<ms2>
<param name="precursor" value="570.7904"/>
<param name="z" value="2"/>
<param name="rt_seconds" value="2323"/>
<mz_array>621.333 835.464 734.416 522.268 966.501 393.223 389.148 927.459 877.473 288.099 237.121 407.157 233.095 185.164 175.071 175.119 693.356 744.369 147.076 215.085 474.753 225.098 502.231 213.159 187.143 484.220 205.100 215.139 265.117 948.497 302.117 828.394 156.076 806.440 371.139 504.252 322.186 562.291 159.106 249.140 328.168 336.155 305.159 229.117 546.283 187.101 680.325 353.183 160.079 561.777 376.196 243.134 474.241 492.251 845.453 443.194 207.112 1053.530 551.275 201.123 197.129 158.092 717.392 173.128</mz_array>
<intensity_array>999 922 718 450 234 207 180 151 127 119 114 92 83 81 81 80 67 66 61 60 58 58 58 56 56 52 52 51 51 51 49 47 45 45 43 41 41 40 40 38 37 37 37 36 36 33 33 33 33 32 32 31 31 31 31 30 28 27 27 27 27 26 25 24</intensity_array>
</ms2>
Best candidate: SSMTLVEAFR - 0.99
Chemical formula: C49H81N13O16S | Theoretical neutral mass: 1139.5645 Da | Mass error: +1.5 ppm | Bonds covered: 9 of 9 | Precursor neutral mass: 1139.566 Da
Fragment annotation: 147.076 = a2, 158.092 = y1-NH3, 175.071 = b2, 175.119 = y1, 185.164 = int. LV-CO, 187.143 = int. TL-CO, 197.129 = int. TL-H2O, 201.123 = int. VE-CO, 205.100 = int. MT-CO, 213.159 = int. LV, 215.085 = int. MT-H2O, 215.139 = int. TL, 229.117 = int. VE, 233.095 = int. MT, 288.099 = b3-H2O, 305.159 = y2-NH3, 322.186 = y2, 376.196 = y3-NH3, 389.148 = b4-H2O, 393.223 = y3, 407.157 = b4, 474.753 = y8-H2O++, 502.231 = b5-H2O, 504.252 = y4-H2O, 522.268 = y4, 561.777 = precursor-H2O++, 621.333 = y5, 717.392 = y6-NH3, 734.416 = y6, 835.464 = y7, 948.497 = y8-H2O, 966.501 = y8, 1053.530 = y9

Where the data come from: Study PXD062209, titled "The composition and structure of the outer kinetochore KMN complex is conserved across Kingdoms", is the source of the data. The sample was taken from Arabidopsis thaliana. Recorded for this sample: material: cell suspension culture; extract: GSrhino affinity purification, on-bead digest. The protein sample was treated with trypsin for digestion. The spectra were recorded on Q Exactive.